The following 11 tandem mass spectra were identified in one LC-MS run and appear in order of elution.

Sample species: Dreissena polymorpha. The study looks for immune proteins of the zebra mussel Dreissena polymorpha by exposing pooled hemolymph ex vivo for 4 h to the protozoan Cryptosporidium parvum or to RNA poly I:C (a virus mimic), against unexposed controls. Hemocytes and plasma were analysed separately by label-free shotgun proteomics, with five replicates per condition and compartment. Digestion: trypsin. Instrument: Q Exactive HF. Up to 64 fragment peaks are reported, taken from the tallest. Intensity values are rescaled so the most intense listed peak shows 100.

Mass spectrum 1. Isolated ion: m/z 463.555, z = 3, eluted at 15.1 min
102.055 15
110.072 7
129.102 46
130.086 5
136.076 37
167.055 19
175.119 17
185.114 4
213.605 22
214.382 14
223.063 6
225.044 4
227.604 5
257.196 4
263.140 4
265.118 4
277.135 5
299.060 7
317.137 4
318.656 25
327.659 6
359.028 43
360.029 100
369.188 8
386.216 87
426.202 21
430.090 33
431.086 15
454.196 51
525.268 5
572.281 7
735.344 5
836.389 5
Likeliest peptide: RC[Carbamidomethyl]HVTYADPNR
Match probability: 99%
Molecular formula: C57H89N21O18S
Intensity explained: 46%
Cleavages seen: 7 of 10
Order taken from the database: R1-C2, A7-D8, P9-N10
Marked peaks:
102.055 15 ?
110.072 7 immonium H
129.102 46 ?
130.086 5 ?
136.076 37 immonium Y
167.055 19 ?
175.119 17 y(1)
185.114 4 ?
213.605 22 ?
214.382 14 ?
223.063 6 ?
225.044 4 ?
227.604 5 b(3)^2+
257.196 4 ?
263.140 4 ?
265.118 4 int(TY)
277.135 5 b(4)^2+
299.060 7 ?
317.137 4 b(2)
318.656 25 b(5)-H2O^2+
327.659 6 b(5)^2+
359.028 43 ?
360.029 100 ?
369.188 8 y(3)-NH3
386.216 87 y(3)
426.202 21 a(3)
430.090 33 ?
431.086 15 ?
454.196 51 b(3)
525.268 5 ?
572.281 7 y(5)
735.344 5 y(6)
836.389 5 y(7)

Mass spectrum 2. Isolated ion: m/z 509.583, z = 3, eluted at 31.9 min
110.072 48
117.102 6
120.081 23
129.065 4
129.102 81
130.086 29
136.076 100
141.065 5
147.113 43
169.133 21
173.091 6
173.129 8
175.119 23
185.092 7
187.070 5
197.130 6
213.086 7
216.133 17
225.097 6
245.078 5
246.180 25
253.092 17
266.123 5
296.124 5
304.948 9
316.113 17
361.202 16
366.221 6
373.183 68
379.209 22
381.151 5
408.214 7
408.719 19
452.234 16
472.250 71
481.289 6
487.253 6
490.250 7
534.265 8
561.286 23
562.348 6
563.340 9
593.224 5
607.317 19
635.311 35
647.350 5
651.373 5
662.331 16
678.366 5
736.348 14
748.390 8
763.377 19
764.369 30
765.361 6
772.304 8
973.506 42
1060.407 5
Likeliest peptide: RTDVYETTAEDVK
Match probability: 99%
Molecular formula: C64H103N17O26
Intensity explained: 55%
Cleavages seen: 10 of 12
Order taken from the database: R1-D3
Marked peaks:
110.072 48 ?
117.102 6 ?
120.081 23 ?
129.065 4 ?
129.102 81 y(1)-H2O
130.086 29 y(1)-NH3
136.076 100 immonium Y
141.065 5 ?
147.113 43 y(1)
169.133 21 ?
173.091 6 int(TA)
173.129 8 ?
175.119 23 ?
185.092 7 ?
187.070 5 ?
197.130 6 ?
213.086 7 ?
216.133 17 ?
225.097 6 ?
245.078 5 int(ED)
246.180 25 y(2)
253.092 17 ?
266.123 5 ?
296.124 5 ?
304.948 9 ?
316.113 17 int(AED)
361.202 16 y(3)
366.221 6 ?
373.183 68 b(3)
379.209 22 ?
381.151 5 ?
408.214 7 ?
408.719 19 ?
452.234 16 ?
472.250 71 b(4)
481.289 6 ?
487.253 6 ?
490.250 7 y(4)
534.265 8 ?
561.286 23 y(5)
562.348 6 ?
563.340 9 ?
593.224 5 ?
607.317 19 a(5)
635.311 35 b(5)
647.350 5 ?
651.373 5 ?
662.331 16 y(6)
678.366 5 ?
736.348 14 ?
748.390 8 ?
763.377 19 y(7)
764.369 30 ?
765.361 6 ?
772.304 8 ?
973.506 42 ?
1060.407 5 ?

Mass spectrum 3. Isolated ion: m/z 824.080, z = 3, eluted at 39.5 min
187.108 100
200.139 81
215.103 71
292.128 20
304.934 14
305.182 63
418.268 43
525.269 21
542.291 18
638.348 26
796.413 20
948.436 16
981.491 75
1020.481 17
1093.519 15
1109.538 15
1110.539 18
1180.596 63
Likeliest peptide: DVAKQEYEQAKAQGQSAGYIGTK
Match probability: 90%
Molecular formula: C106H168N30O38
Intensity explained: 93%
Cleavages seen: 9 of 22
Order taken from the database: D1-V2, A3-Q5, E6-K11, G14-Q15, S16-A17, G18-Y19, G21-K23
Marked peaks:
187.108 100 a(2)
200.139 81 int(AK)
215.103 71 b(2)
292.128 20 int(AGY)
304.934 14 ?
305.182 63 y(3)
418.268 43 y(4)
525.269 21 b(5)-NH3
542.291 18 b(5)
638.348 26 y(6)
796.413 20 y(8)
948.436 16 ?
981.491 75 y(10)
1020.481 17 y(19)-NH3^2+
1093.519 15 ?
1109.538 15 y(11)
1110.539 18 y(11) isotope
1180.596 63 y(12)

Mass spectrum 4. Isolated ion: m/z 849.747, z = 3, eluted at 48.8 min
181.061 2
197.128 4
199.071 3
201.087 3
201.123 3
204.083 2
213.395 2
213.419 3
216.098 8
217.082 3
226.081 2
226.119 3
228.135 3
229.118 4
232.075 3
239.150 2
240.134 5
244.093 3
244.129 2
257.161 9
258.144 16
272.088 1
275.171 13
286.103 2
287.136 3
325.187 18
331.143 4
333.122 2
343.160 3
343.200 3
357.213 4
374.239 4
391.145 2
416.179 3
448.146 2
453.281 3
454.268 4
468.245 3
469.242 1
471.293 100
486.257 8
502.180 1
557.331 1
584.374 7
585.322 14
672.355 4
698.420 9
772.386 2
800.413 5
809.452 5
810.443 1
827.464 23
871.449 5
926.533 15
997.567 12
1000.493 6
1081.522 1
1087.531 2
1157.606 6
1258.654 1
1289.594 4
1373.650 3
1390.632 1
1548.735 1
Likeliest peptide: LDKEVSQAESSDTC[Carbamidomethyl]AVENIPVQK
Match probability: 99%
Molecular formula: C105H175N29O42S
Intensity explained: 91%
Cleavages seen: 19 of 22
Order taken from the database: L1-D2, S11-D12, Q22-K23
Marked peaks:
181.061 2 ?
197.128 4 int(PV)
199.071 3 int(ES-H2O)
201.087 3 int(AE)
201.123 3 a(2)
204.083 2 ?
213.395 2 ?
213.419 3 ?
216.098 8 int(SQ)
217.082 3 int(ES)
226.081 2 int(EN-H2O)
226.119 3 ?
228.135 3 int(NI)
229.118 4 b(2)
232.075 3 int(C[Carbamidomethyl]A)
239.150 2 ?
240.134 5 ?
244.093 3 int(EN)
244.129 2 int(DK)
257.161 9 y(2)-H2O
258.144 16 y(2)-NH3
272.088 1 ?
275.171 13 y(2)
286.103 2 ?
287.136 3 int(SQA)
325.187 18 int(NIP)
331.143 4 int(C[Carbamidomethyl]AV)
333.122 2 int(TC[Carbamidomethyl]A)
343.160 3 int(VEN)
343.200 3 ?
357.213 4 b(3)
374.239 4 y(3)
391.145 2 int(SSDT)
416.179 3 int(SQAE)
448.146 2 int(DTC[Carbamidomethyl]A)
453.281 3 y(4)-H2O
454.268 4 y(4)-NH3
468.245 3 b(4)-H2O
469.242 1 ?
471.293 100 y(4)
486.257 8 b(4)
502.180 1 ?
557.331 1 a(5)
584.374 7 y(5)
585.322 14 b(5)
672.355 4 b(6)
698.420 9 y(6)
772.386 2 ?
800.413 5 b(7)
809.452 5 y(7)-H2O
810.443 1 y(7)-NH3
827.464 23 y(7)
871.449 5 b(8)
926.533 15 y(8)
997.567 12 y(9)
1000.493 6 b(9)
1081.522 1 ?
1087.531 2 b(10)
1157.606 6 y(10)
1258.654 1 y(11)
1289.594 4 b(12)
1373.650 3 ?
1390.632 1 b(13)
1548.735 1 ?

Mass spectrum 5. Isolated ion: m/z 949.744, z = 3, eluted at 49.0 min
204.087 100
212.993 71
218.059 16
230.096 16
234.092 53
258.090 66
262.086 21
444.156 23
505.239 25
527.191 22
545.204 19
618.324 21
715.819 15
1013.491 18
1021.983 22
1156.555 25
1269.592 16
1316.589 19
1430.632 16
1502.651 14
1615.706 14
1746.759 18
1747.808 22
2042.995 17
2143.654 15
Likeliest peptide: C[Carbamidomethyl]TPC[Carbamidomethyl]GETPVVMNANC[Carbamidomethyl]GSGSHLINSER
Match probability: 90%
Molecular formula: C112H183N37O42S4
Intensity explained: 33%
Cleavages seen: 8 of 25
Order taken from the database: C1-T2, P3-V10, N12-A13, G16-L21, N23-R26
Marked peaks:
204.087 100 ?
212.993 71 ?
218.059 16 ?
230.096 16 ?
234.092 53 a(2)
258.090 66 ?
262.086 21 b(2)
444.156 23 ?
505.239 25 y(4)
527.191 22 ?
545.204 19 ?
618.324 21 y(5)
715.819 15 y(13)^2+
1013.491 18 ?
1021.983 22 ?
1156.555 25 y(11)
1269.592 16 ?
1316.589 19 y(12)
1430.632 16 y(13)
1502.651 14 ?
1615.706 14 y(15)
1746.759 18 y(16)
1747.808 22 ?
2042.995 17 ?
2143.654 15 ?

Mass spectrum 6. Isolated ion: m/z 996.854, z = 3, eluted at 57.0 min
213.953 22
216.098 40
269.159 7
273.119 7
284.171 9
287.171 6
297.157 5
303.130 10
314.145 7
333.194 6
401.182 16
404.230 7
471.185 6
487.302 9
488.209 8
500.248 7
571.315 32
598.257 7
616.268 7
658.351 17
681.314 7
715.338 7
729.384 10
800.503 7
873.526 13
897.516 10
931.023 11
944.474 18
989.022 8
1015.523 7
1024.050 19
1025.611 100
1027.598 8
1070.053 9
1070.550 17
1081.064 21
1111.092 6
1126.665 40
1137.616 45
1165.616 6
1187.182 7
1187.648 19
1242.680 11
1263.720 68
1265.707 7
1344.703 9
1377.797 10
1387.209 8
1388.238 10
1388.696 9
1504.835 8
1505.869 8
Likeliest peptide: SQSGQQVLNADDLQQIHTPQTVIRPSK
Match probability: 99%
Molecular formula: C126H210N40O44
Intensity explained: 55%
Cleavages seen: 13 of 26
Order taken from the database: S1-Q2, G4-Q5, A10-D11, D12-I16, P19-Q20, T21-I23, R24-K27
Marked peaks:
213.953 22 ?
216.098 40 b(2)
269.159 7 ?
273.119 7 int(QSG)
284.171 9 ?
287.171 6 ?
297.157 5 ?
303.130 10 b(3)
314.145 7 int(GQQ)
333.194 6 ?
401.182 16 ?
404.230 7 ?
471.185 6 b(5)-NH3
487.302 9 y(4)
488.209 8 b(5)
500.248 7 ?
571.315 32 ?
598.257 7 b(6)-H2O
616.268 7 b(6)
658.351 17 ?
681.314 7 ?
715.338 7 b(7)
729.384 10 ?
800.503 7 y(7)
873.526 13 ?
897.516 10 ?
931.023 11 y(16)^2+
944.474 18 ?
989.022 8 ?
1015.523 7 ?
1024.050 19 y(18)^2+
1025.611 100 y(9)
1027.598 8 ?
1070.053 9 ?
1070.550 17 ?
1081.064 21 y(19)^2+
1111.092 6 ?
1126.665 40 y(10)
1137.616 45 y(20)^2+
1165.616 6 ?
1187.182 7 ?
1187.648 19 ?
1242.680 11 y(22)-NH3^2+
1263.720 68 y(11)
1265.707 7 ?
1344.703 9 ?
1377.797 10 ?
1387.209 8 ?
1388.238 10 ?
1388.696 9 ?
1504.835 8 ?
1505.869 8 ?

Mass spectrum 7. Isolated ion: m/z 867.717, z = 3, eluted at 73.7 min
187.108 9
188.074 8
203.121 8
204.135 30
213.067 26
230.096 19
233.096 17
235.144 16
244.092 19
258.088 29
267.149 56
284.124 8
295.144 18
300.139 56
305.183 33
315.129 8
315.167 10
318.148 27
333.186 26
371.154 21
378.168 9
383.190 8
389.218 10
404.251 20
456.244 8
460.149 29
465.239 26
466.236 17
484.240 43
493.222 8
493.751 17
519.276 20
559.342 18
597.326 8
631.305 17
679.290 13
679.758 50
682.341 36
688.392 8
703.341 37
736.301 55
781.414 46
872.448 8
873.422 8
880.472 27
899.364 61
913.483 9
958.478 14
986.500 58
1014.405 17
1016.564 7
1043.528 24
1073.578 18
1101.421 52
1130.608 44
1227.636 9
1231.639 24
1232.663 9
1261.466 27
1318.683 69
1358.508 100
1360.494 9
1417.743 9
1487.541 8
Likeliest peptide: FFNEAEESKDDDMYVVYDVTGK
Match probability: 90%
Molecular formula: C115H165N25O42S
Intensity explained: 21%
Cleavages seen: 9 of 21
Order taken from the database: N3-M13, G21-K22
Marked peaks:
187.108 9 y(2)-NH3
188.074 8 ?
203.121 8 ?
204.135 30 y(2)
213.067 26 ?
230.096 19 ?
233.096 17 ?
235.144 16 ?
244.092 19 ?
258.088 29 ?
267.149 56 a(2)
284.124 8 ?
295.144 18 b(2)
300.139 56 ?
305.183 33 y(3)
315.129 8 int(NEA)
315.167 10 ?
318.148 27 ?
333.186 26 ?
371.154 21 ?
378.168 9 int(VYD)
383.190 8 ?
389.218 10 ?
404.251 20 y(4)
456.244 8 ?
460.149 29 ?
465.239 26 ?
466.236 17 ?
484.240 43 ?
493.222 8 ?
493.751 17 ?
519.276 20 y(5)
559.342 18 ?
597.326 8 ?
631.305 17 ?
679.290 13 ?
679.758 50 ?
682.341 36 y(6)
688.392 8 ?
703.341 37 ?
736.301 55 ?
781.414 46 y(7)
872.448 8 ?
873.422 8 ?
880.472 27 y(8)
899.364 61 ?
913.483 9 ?
958.478 14 ?
986.500 58 ?
1014.405 17 ?
1016.564 7 ?
1043.528 24 y(9)
1073.578 18 ?
1101.421 52 ?
1130.608 44 ?
1227.636 9 ?
1231.639 24 ?
1232.663 9 ?
1261.466 27 ?
1318.683 69 ?
1358.508 100 ?
1360.494 9 ?
1417.743 9 ?
1487.541 8 ?
Likely also present: VSMVSTGGGASLELLEGK, 2+, precursor 867.95. Ions: b(3) 318.148, y(5) 559.342, y(6) 688.392, y(10) 1016.564, y(11) 1073.578, y(12) 1130.608, y(14) 1318.683

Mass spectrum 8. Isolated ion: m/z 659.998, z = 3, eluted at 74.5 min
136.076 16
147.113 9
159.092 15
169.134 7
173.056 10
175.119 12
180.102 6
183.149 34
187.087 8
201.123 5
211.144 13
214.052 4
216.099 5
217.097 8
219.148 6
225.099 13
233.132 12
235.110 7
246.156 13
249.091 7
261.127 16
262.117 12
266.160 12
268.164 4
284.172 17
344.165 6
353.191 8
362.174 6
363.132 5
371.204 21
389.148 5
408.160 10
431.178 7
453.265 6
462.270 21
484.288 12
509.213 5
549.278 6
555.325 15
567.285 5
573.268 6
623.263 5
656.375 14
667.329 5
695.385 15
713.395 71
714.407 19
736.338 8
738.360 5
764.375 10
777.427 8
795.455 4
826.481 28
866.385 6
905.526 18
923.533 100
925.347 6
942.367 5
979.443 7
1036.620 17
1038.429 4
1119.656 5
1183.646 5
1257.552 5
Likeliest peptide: GDFNTM[Oxidation]LM[Oxidation]LPLGTALSHK
Match probability: 99%
Molecular formula: C86H140N22O27S2
Intensity explained: 73%
Cleavages seen: 12 of 17
Order taken from the database: G1-D2, F3-L7
Marked peaks:
136.076 16 ?
147.113 9 y(1)
159.092 15 ?
169.134 7 ?
173.056 10 b(2)
175.119 12 ?
180.102 6 ?
183.149 34 int(LP-CO)
187.087 8 ?
201.123 5 int(LS)
211.144 13 int(LP)
214.052 4 ?
216.099 5 int(NT)
217.097 8 ?
219.148 6 ?
225.099 13 int(SH)
233.132 12 int(M[Oxidation]L-CO)
235.110 7 ?
246.156 13 ?
249.091 7 int(TM[Oxidation])
261.127 16 int(M[Oxidation]L)
262.117 12 int(FN)
266.160 12 y(2)-H2O
268.164 4 int(PLG)
284.172 17 y(2)
344.165 6 int(TM[Oxidation]L-H2O)
353.191 8 y(3)-H2O
362.174 6 int(TM[Oxidation]L)
363.132 5 int(NTM[Oxidation])
371.204 21 y(3)
389.148 5 ?
408.160 10 int(M[Oxidation]LM[Oxidation])
431.178 7 ?
453.265 6 y(9)-H2O^2+
462.270 21 y(9)^2+
484.288 12 y(4)
509.213 5 int(TM[Oxidation]LM[Oxidation])
549.278 6 ?
555.325 15 y(5)
567.285 5 ?
573.268 6 ?
623.263 5 ?
656.375 14 y(6)
667.329 5 ?
695.385 15 y(7)-H2O
713.395 71 y(7)
714.407 19 ?
736.338 8 ?
738.360 5 ?
764.375 10 ?
777.427 8 ?
795.455 4 ?
826.481 28 y(8)
866.385 6 ?
905.526 18 y(9)-H2O
923.533 100 y(9)
925.347 6 b(8)-NH3
942.367 5 b(8)
979.443 7 ?
1036.620 17 y(10)
1038.429 4 b(9)-NH3
1119.656 5 y(11)-CH4SO
1183.646 5 y(11)
1257.552 5 ?

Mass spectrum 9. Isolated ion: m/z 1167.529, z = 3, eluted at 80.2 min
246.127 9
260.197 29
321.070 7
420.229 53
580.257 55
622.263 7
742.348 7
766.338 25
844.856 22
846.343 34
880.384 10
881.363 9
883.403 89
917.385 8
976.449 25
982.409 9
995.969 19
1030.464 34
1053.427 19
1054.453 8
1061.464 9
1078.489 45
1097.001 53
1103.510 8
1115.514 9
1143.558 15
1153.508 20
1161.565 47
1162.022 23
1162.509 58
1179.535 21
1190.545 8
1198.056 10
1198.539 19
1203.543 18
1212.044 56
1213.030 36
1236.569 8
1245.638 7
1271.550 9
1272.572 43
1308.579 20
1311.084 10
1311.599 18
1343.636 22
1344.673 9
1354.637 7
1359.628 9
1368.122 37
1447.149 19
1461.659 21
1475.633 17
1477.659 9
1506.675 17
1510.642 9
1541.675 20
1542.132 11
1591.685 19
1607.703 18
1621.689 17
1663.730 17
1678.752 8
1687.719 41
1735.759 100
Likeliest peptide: [Acetyl]-ANMTDRDAIIEAYNDVRSDETPTNWC[Carbamidomethyl]C[Carbamidomethyl]LK
Match probability: 90%
Molecular formula: C145H226N42O53S3
Intensity explained: 61%
Cleavages seen: 17 of 28
Order taken from the database: A1-D7, N14-D15, V16-R17, S18-D19, P22-T23, L28-K29
Marked peaks:
246.127 9 ?
260.197 29 y(2)
321.070 7 int(C[Carbamidomethyl]C[Carbamidomethyl])
420.229 53 y(3)
580.257 55 y(4)
622.263 7 ?
742.348 7 ?
766.338 25 y(5)
844.856 22 ?
846.343 34 b(7)
880.384 10 y(6)
881.363 9 ?
883.403 89 y(14)^2+
917.385 8 b(8)
976.449 25 ?
982.409 9 ?
995.969 19 b(17)^2+
1030.464 34 b(9)
1053.427 19 ?
1054.453 8 ?
1061.464 9 y(8)-NH3
1078.489 45 y(8)
1097.001 53 b(19)^2+
1103.510 8 ?
1115.514 9 ?
1143.558 15 b(10)
1153.508 20 ?
1161.565 47 ?
1162.022 23 ?
1162.509 58 y(9)-NH3
1179.535 21 y(9)
1190.545 8 ?
1198.056 10 ?
1198.539 19 ?
1203.543 18 b(21)-NH3^2+
1212.044 56 b(21)^2+
1213.030 36 ?
1236.569 8 ?
1245.638 7 ?
1271.550 9 ?
1272.572 43 b(11)
1308.579 20 y(10)
1311.084 10 b(23)^2+
1311.599 18 ?
1343.636 22 b(12)
1344.673 9 ?
1354.637 7 ?
1359.628 9 b(24)-NH3^2+
1368.122 37 b(24)^2+
1447.149 19 ?
1461.659 21 ?
1475.633 17 ?
1477.659 9 ?
1506.675 17 b(13)
1510.642 9 y(12)
1541.675 20 ?
1542.132 11 ?
1591.685 19 ?
1607.703 18 ?
1621.689 17 ?
1663.730 17 ?
1678.752 8 ?
1687.719 41 ?
1735.759 100 b(15)

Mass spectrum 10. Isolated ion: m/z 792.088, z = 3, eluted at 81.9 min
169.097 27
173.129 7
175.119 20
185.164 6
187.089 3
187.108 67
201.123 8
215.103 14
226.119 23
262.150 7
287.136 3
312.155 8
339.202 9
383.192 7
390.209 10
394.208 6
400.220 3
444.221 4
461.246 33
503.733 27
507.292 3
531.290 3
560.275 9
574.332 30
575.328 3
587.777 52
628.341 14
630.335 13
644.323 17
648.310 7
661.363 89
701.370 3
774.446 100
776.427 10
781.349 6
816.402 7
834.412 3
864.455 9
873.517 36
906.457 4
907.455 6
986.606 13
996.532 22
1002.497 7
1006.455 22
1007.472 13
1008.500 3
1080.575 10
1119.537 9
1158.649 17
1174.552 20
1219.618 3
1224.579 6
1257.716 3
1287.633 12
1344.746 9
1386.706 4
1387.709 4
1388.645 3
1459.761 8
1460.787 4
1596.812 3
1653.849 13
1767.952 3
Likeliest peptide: DVPAPQIGHDSVGDLVISLAQSR
Match probability: 99%
Molecular formula: C102H168N30O35
Intensity explained: 67%
Cleavages seen: 17 of 22
Order taken from the database: D1-V2, P5-I7, G8-H9, G13-D14
Marked peaks:
169.097 27 int(PA)
173.129 7 int(IS-CO)
175.119 20 y(1)
185.164 6 ?
187.089 3 ?
187.108 67 a(2)
201.123 8 int(IS)
215.103 14 b(2)
226.119 23 int(PQ)
262.150 7 y(2)
287.136 3 int(AQS)
312.155 8 b(3)
339.202 9 int(PQI)
383.192 7 b(4)
390.209 10 y(3)
394.208 6 int(PAPQ)
400.220 3 int(SLAQ)
444.221 4 y(4)-NH3
461.246 33 y(4)
503.733 27 ?
507.292 3 int(PAPQI)
531.290 3 ?
560.275 9 ?
574.332 30 y(5)
575.328 3 ?
587.777 52 ?
628.341 14 ?
630.335 13 ?
644.323 17 ?
648.310 7 int(PQIGHD)
661.363 89 y(6)
701.370 3 ?
774.446 100 y(7)
776.427 10 ?
781.349 6 ?
816.402 7 ?
834.412 3 ?
864.455 9 ?
873.517 36 y(8)
906.457 4 ?
907.455 6 ?
986.606 13 y(9)
996.532 22 y(19)^2+
1002.497 7 ?
1006.455 22 ?
1007.472 13 ?
1008.500 3 ?
1080.575 10 y(21)^2+
1119.537 9 ?
1158.649 17 y(11)
1174.552 20 ?
1219.618 3 ?
1224.579 6 ?
1257.716 3 y(12)
1287.633 12 ?
1344.746 9 y(13)
1386.706 4 ?
1387.709 4 ?
1388.645 3 b(14)
1459.761 8 y(14)
1460.787 4 ?
1596.812 3 ?
1653.849 13 y(16)
1767.952 3 ?

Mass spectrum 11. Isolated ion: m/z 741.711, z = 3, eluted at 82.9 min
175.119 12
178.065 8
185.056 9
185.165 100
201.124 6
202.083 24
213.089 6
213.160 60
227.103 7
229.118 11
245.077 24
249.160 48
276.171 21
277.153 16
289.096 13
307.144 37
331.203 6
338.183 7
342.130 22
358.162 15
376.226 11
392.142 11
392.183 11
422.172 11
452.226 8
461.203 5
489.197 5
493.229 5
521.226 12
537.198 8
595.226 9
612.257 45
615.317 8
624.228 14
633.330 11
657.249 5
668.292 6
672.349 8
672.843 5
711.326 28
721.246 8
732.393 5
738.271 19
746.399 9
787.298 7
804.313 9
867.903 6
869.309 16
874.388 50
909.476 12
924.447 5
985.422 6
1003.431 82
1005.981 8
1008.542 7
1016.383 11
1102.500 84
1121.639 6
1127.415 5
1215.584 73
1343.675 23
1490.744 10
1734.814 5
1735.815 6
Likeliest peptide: VLYIDEFKLVEYVC[Carbamidomethyl]NYR
Match probability: 99%
Molecular formula: C104H155N23O29S
Intensity explained: 71%
Cleavages seen: 14 of 16
Order taken from the database: V1-L2, D5-E6
Marked peaks:
175.119 12 y(1)
178.065 8 ?
185.056 9 ?
185.165 100 a(2)
201.124 6 int(ID-CO)
202.083 24 ?
213.089 6 ?
213.160 60 b(2)
227.103 7 ?
229.118 11 int(ID)
245.077 24 int(DE)
249.160 48 int(LY-CO)
276.171 21 int(FK)
277.153 16 int(LY)
289.096 13 ?
307.144 37 ?
331.203 6 ?
338.183 7 y(2)
342.130 22 ?
358.162 15 int(IDE)
376.226 11 b(3)
392.142 11 ?
392.183 11 int(YID)
422.172 11 ?
452.226 8 y(3)
461.203 5 ?
489.197 5 ?
493.229 5 ?
521.226 12 int(YIDE)
537.198 8 ?
595.226 9 y(4)-NH3
612.257 45 y(4)
615.317 8 ?
624.228 14 ?
633.330 11 ?
657.249 5 ?
668.292 6 ?
672.349 8 y(10)^2+
672.843 5 ?
711.326 28 y(5)
721.246 8 ?
732.393 5 ?
738.271 19 ?
746.399 9 ?
787.298 7 ?
804.313 9 ?
867.903 6 ?
869.309 16 ?
874.388 50 y(6)
909.476 12 ?
924.447 5 y(14)^2+
985.422 6 y(7)-H2O
1003.431 82 y(7)
1005.981 8 y(15)^2+
1008.542 7 b(8)
1016.383 11 ?
1102.500 84 y(8)
1121.639 6 ?
1127.415 5 ?
1215.584 73 y(9)
1343.675 23 y(10)
1490.744 10 y(11)
1734.814 5 y(13)
1735.815 6 y(13) isotope